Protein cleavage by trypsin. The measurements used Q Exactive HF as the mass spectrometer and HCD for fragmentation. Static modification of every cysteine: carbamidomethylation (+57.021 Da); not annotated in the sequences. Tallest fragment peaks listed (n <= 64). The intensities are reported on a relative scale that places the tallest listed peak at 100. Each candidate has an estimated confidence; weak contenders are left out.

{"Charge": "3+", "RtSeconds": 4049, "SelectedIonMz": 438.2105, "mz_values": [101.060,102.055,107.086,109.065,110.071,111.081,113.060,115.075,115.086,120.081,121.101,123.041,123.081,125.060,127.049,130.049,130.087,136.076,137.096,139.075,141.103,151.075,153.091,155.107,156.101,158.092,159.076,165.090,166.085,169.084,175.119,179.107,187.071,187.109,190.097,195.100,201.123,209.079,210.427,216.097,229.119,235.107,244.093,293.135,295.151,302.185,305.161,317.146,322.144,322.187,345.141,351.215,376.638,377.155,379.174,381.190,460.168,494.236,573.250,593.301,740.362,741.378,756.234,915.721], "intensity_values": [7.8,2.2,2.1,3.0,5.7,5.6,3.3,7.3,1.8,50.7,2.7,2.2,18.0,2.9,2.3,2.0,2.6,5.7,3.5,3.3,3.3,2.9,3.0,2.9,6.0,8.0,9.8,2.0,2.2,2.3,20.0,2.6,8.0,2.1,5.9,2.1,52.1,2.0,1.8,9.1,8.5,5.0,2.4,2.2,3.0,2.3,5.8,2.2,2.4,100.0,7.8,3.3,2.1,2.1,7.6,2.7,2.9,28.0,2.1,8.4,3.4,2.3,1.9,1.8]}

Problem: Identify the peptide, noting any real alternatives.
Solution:
1. DITGGEFVGDFR, 0.99

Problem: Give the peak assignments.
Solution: 175.119 y1 | 322.187 y2 | 494.236 y4 | 593.301 y5 | 740.362 y6 | 229.119 b2 | 573.250 b6 | 158.092 y1-NH3 | 305.161 y2-NH3 | 201.123 a2 | 159.076 internal TG | 187.071 internal GE | 216.097 internal TGG | 244.093 internal GGE | 345.141 internal TGGE | 102.055 immonium E | 120.081 immonium F

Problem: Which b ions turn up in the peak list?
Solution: b2 and b6.

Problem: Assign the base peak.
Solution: Peak at m/z 322.187, assigned y2: the last 2 residues (FR), charge 1+.

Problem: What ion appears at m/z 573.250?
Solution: The ion b6 gives the peak at m/z 573.250; it corresponds to the first 6 residues (DITGGE), charge 1+.

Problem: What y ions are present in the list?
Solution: y1, y2, y4, y5 and y6.